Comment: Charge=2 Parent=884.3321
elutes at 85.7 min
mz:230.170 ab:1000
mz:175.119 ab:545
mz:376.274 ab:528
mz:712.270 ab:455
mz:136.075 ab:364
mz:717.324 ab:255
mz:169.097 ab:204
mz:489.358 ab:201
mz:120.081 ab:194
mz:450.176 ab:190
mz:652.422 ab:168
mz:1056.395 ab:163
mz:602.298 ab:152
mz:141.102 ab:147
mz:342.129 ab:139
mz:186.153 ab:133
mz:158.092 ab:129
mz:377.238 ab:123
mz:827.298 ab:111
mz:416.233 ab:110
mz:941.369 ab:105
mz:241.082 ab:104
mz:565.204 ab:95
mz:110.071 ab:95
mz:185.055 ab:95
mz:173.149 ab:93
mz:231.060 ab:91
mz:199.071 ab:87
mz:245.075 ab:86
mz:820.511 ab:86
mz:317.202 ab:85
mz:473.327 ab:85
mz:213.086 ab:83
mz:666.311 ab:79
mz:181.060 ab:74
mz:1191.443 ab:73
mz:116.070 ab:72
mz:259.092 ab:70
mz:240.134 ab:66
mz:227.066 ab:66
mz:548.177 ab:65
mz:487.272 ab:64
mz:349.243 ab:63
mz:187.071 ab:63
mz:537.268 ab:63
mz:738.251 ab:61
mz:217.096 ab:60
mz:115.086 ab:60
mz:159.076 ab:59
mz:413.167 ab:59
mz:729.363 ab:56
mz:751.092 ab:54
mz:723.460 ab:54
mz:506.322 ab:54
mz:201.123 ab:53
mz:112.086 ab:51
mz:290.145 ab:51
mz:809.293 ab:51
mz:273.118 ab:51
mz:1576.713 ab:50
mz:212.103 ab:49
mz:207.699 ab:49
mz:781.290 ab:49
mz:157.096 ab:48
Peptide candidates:
1) [TMT6plex]-FC[Carbamidomethyl]EC[Carbamidomethyl]DN[Deamidated]FN[Deamidated]C[Carbamidomethyl]DR [99%]
Modified residues: a TMT 6/10/11-plex tag on the N-terminus, carbamidomethylation on C2, carbamidomethylation on C4, deamidation on N6, deamidation on N8 and carbamidomethylation on C9; Precursor mass error: -2.3 ppm; Matched intensity: 43%; Observed mass: 1766.650 Da
Peak labels:
175.119	y1 +R
290.145	y2 +D
450.176	y3 +C[Carbamidomethyl]
565.204	y4 +N[Deamidated]
712.270	y5 +F
827.298	y6 +N[Deamidated]
377.238	b1 +[TMT6plex]-F
537.268	b2 +C[Carbamidomethyl]
666.311	b3 +E
941.369	b5 +C[Carbamidomethyl]D
1056.395	b6 +N[Deamidated]
158.092	y1-NH3
273.118	y2-NH3
548.177	y4-NH3
809.293	y6-H2O
349.243	a1
112.086	imm. R-NH3
120.081	imm. F
230.170	cleaved tag

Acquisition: This one is from Homo sapiens. Conditions of this sample: strain: HuCCT1; material: biliary tract cancer cells; extract: whole proteome. The peptides result from digestion with trypsin. The spectra were recorded on Q Exactive.